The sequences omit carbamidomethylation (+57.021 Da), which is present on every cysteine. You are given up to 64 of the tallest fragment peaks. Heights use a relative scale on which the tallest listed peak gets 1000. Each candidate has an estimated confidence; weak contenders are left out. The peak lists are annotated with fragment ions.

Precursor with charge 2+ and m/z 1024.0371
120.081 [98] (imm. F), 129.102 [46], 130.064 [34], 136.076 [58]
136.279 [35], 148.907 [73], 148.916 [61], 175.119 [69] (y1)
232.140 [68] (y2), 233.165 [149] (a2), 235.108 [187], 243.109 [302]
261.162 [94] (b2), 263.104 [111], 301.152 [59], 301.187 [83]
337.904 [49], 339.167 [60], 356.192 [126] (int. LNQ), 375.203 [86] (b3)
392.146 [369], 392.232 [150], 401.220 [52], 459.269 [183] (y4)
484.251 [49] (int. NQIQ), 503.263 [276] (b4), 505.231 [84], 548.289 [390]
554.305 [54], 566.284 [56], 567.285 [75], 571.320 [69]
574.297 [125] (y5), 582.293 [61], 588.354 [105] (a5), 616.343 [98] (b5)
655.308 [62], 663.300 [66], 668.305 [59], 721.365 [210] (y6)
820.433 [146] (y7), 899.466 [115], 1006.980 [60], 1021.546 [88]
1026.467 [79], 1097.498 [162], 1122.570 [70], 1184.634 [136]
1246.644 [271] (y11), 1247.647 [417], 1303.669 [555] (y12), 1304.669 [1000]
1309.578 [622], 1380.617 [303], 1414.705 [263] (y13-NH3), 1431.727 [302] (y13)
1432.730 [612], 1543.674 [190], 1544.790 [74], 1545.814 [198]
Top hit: FLNQIQGPESIVFDNLGR
Confidence in the match: 0.99
Chemical formula: C92H143N25O28
Matched intensity: 32%
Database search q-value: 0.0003
Source protein: Cohesin loading factor Ssl3 (KIW84_075504, A0A9D4VWW2)
Residues: 64-81

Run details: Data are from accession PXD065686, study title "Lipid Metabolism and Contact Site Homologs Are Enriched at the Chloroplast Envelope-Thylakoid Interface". The sample derives from Lathyrus oleraceus. Sample conditions: material: chloroplast membrane fraction; extract: sucrose gradient membrane fraction, in-gel tryptic digest. Proteins were proteolysed with trypsin. Note that the instrument was Orbitrap Eclipse.